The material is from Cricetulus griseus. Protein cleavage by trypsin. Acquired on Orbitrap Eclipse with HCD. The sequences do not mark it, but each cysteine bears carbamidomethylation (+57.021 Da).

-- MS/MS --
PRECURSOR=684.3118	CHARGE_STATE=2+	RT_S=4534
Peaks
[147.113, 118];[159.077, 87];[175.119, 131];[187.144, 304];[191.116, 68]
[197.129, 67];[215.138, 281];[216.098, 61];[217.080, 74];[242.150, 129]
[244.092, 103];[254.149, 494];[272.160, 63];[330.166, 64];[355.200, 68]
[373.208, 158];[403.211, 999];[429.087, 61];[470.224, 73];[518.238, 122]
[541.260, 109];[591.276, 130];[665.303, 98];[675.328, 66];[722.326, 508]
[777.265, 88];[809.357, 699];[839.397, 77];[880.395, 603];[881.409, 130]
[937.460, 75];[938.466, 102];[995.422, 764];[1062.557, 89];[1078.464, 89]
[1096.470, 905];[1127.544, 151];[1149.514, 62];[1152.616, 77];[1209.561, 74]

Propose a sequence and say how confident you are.
GTITDASGFDPMR (prob. 99%)

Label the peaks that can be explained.
159.077: b2+, 175.119: y1+, 187.144: internal TI-CO, 197.129: internal TI-H2O, 215.138: internal TI, 216.098: internal ASG, 217.080: internal TD, 254.149: b3-H2O+, 272.160: b3+, 330.166: internal ITD, 355.200: b4-H2O+, 373.208: b4+, 403.211: y3+, 470.224: b5-H2O+, 518.238: y4+, 541.260: b6-H2O+, 665.303: y5+, 722.326: y6+, 809.357: y7+, 880.395: y8+, 995.422: y9+, 1078.464: y10-H2O+, 1096.470: y10+, 1209.561: y11+

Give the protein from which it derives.
Annexin (Anxa11, G3HHA9), residues 190 to 202.

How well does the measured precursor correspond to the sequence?
Theoretical m/z = 684.3166, thus error = -7.1 ppm.